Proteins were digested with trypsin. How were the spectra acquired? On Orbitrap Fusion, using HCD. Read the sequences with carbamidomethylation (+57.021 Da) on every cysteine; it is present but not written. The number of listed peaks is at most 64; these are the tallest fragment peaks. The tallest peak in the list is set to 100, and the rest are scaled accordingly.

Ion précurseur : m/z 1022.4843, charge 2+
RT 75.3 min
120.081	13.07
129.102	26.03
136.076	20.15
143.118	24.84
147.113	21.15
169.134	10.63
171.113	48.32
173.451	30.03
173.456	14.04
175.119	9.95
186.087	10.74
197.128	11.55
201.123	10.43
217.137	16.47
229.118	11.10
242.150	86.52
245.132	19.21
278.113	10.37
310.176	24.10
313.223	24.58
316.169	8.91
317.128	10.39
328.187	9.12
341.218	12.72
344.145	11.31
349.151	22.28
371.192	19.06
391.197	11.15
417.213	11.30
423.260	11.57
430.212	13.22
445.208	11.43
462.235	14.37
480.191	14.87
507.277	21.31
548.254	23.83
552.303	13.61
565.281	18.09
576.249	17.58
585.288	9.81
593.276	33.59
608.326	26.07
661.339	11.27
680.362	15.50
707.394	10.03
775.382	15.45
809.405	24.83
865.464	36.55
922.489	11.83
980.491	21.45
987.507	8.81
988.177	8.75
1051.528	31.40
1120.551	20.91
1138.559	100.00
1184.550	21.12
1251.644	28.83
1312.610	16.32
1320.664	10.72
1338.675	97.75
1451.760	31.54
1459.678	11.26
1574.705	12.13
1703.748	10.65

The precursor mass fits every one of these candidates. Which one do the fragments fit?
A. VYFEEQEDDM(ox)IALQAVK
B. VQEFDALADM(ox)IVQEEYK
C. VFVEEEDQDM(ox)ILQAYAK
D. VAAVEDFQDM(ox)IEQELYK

Choice D, VAAVEDFQDM(ox)IEQELYK. Matched b and y ions stand at 1 for A, 2 for B, 1 for C and 16 for D.

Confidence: 99%
Marked peaks: 242.150 b(3) | 171.113 b(2) | 129.102 y(1)-H2O | 143.118 a(2) | 809.405 y(6) | 313.223 a(4) | 310.176 y(2) | 147.113 y(1) | 1184.550 y(9) | 1120.551 y(9)-CH4SO | 136.076 immonium Y | 371.192 internal IEQ | 1312.610 y(10) | 680.362 y(5) | 552.303 y(4) | 120.081 immonium F | 341.218 b(4) | 1574.705 y(12) | 922.489 y(7) | 423.260 y(3) | 344.145 internal VED | 1459.678 y(11) | 1703.748 y(13) | 585.288 b(6)
Apparently also in the isolation window: LMANYISISADGTVTGTTTK [z=2] - 245.132 b(2) | 316.169 b(3) | 430.212 b(4) | 507.277 y(5) | 593.276 b(5) | 608.326 y(6) | 707.394 y(7) | 865.464 y(9) | 980.491 y(10) | 1051.528 y(11) | 1138.559 y(12) | 1251.644 y(13) | 1338.675 y(14) | 1451.760 y(15)